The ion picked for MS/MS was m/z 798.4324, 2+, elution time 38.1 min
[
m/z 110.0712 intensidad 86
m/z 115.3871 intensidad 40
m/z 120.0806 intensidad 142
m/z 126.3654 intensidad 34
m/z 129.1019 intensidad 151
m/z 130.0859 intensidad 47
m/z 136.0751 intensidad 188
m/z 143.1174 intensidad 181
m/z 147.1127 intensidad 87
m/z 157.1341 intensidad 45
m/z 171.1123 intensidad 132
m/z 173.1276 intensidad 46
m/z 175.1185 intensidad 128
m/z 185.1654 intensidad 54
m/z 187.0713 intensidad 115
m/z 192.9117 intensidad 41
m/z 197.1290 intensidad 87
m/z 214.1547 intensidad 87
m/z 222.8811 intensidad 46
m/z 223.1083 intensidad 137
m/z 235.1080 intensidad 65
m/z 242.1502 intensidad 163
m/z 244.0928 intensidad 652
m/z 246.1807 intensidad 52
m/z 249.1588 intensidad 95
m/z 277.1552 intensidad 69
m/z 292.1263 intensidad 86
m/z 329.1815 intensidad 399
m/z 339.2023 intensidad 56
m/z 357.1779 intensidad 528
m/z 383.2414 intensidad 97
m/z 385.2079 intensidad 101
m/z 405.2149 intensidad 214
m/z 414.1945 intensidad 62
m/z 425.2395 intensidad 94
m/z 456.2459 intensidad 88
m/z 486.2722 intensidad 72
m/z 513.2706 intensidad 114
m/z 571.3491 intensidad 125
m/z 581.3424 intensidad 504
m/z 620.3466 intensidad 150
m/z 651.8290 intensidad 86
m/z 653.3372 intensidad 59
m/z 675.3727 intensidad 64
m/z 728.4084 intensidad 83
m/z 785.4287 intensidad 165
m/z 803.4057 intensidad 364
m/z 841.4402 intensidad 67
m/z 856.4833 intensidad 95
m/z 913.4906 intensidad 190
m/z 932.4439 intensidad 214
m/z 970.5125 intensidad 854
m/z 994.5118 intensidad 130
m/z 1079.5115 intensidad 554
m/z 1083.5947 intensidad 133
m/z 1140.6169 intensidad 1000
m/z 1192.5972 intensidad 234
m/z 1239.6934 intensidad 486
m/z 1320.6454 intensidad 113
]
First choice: DAGIVGLGGAGFPTHVK
P(correct): 0.99
Modified residues: none
Formula: C72H114N20O21
Calculated monoisotopic mass: 1594.8467 Da
Error: +2.2 ppm
Matched intensity: 63%
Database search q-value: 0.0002
Species: Anaerostipes caccae
Neutral mass: 1594.850 Da
Stretches of unproven order: D1-A2, G9-A10, P13-T14
Peak annotations: 110.07 immonium H, 120.08 immonium F, 129.10 y1-H2O, 130.09 y1-NH3, 143.12 GI-CO internal, 147.11 y1, 171.11 GI internal, 187.07 b2, 242.15 AGI internal, 244.09 b3, 246.18 y2, 329.18 a4, 357.18 b4, 383.24 y3, 456.25 b5, 513.27 b6, 581.34 y5, 620.35 y13++, 728.41 y6, 785.43 y7, 913.49 y9, 970.51 y10, 1083.59 y11, 1140.62 y12, 1239.69 y13

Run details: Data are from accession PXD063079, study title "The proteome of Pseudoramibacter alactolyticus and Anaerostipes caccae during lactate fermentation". The study's record names Anaerostipes caccae and Pseudoramibacter alactolyticus. Conditions of this sample: material: cells; time: mid-exponential phase. Digestion: trypsin. The peptide ions were fragmented by HCD; the mass spectrometer was Q Exactive.